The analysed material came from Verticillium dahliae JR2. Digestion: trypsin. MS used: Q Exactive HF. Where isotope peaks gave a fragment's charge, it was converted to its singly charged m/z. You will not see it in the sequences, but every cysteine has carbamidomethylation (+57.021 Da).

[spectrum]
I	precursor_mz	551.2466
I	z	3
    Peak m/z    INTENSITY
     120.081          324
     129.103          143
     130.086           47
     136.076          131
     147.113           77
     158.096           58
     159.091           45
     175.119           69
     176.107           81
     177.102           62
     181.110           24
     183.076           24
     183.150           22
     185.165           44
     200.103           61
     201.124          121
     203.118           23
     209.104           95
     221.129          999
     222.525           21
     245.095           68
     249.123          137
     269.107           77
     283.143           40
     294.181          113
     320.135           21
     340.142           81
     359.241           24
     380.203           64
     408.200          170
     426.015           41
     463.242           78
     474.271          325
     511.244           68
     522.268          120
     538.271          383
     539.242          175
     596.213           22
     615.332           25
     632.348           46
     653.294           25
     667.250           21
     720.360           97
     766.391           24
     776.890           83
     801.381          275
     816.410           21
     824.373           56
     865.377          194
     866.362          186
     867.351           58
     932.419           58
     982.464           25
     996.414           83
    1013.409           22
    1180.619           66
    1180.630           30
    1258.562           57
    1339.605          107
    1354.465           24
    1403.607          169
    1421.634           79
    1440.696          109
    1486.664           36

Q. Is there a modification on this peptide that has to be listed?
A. Yes, report oxidation on M12.

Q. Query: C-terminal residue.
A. Lysine [K].

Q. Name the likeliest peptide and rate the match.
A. TFAQAHMPDDPM(ox)FK
Assignment confidence: 99%

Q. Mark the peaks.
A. imm(F) at 120.08 | y1-H2O at 129.10 | y1-NH3 at 130.09 | y1 at 147.11 | a2 at 221.13 | b2 at 249.12 | y2 at 294.18 | AHM internal at 340.14 | AQAH internal at 408.20 | y4-CH4SO at 474.27 | y4 at 538.27 | y5 at 653.29 | y7-CH4SO at 801.38 | y7 at 865.38 | y8-CH4SO at 932.42 | y8 at 996.41 | y12-CH4SO at 1339.61 | y12 at 1403.61

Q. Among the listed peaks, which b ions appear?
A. b2.

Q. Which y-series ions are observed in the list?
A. y1, y2, y4, y5, y7, y8 and y12.

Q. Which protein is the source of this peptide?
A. Citrate synthase (BJF96_g5019, A0A2J8E507), residues 368 to 381.

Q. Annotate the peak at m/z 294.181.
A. m/z: 294.181 | Ion: y2 | Description: the last 2 residues (FK), charge 1+